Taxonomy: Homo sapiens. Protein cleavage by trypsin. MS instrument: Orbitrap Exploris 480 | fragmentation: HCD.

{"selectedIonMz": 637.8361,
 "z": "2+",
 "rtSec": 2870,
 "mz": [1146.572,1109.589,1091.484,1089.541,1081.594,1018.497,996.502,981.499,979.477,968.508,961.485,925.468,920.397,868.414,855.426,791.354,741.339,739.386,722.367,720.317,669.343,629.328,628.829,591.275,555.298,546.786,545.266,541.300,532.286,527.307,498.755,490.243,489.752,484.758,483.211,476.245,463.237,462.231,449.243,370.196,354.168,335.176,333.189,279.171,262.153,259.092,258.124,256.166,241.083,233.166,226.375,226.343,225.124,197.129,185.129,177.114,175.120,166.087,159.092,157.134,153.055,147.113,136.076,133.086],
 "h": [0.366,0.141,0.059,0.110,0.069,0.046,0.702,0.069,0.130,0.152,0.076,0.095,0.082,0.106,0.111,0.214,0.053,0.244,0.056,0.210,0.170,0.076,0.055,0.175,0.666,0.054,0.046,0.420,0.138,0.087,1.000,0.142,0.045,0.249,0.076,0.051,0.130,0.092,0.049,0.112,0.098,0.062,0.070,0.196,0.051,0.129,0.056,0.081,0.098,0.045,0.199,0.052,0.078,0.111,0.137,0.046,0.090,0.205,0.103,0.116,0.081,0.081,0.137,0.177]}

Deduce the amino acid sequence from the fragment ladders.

The neutral mass calculated from the precursor m/z 637.8361 and charge 2+ is 1273.658 Da.

y series (read from the C-terminus; start 19.018, water plus a proton):
y1 166.087: +147.069 = F
y2 279.171: +113.084 = L/I
y? 961.485: +682.314 = an unresolved gap
y? 1089.541: +128.056 = Q
y? 1146.572: +57.031 = G
What is left from the last y ion to MH+: 128.09 = K

b series | from N-terminus | start H+ (1.007):
b? 527.307: +526.300 = an unresolved gap
b? 739.386: +212.079 = a gap (could be D + P, in either order)
b? 925.468: +186.082 = W
b? 996.502: +71.034 = A
b? 1109.589: +113.087 = L/I
Beyond the last b ion, up to the whole peptide (MH+, less water): 147.07 = F

Between the cleavages of b 527.307 and y 961.485, by the precursor mass: 213.12 = a gap (could be G + R, or N + V, in either order)

These steps get as far as KGQ[213.12 Da][212.079 Da]WALF, leaving the gaps open. L stands for leucine or isoleucine, which have the same mass.

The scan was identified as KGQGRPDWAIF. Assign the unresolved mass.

Gap 213.12 -> GR (213.123)
Gap 212.079 -> PD (212.080)
Whole peptide: calculated 1273.657 Da, measured 1273.658.

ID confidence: 0.99
Peak identities:
mz,ion
166.09,y1
279.17,y2
961.49,y8
1089.54,y9
1146.57,y10
527.31,b5
739.39,b7
370.20,b7^2
925.47,b8
463.24,b8^2
996.50,b9
498.76,b9^2
1109.59,b10
555.30,b10^2
979.48,b9-NH3
489.75,b9-H2O^2
490.24,b9-NH3^2
546.79,b10-NH3^2
968.51,a9
1081.59,a10
628.83,parent-H2O^2
629.33,parent-NH3^2
157.13,AI-CO internal
185.13,AI internal
258.12,WA internal
159.09,W immonium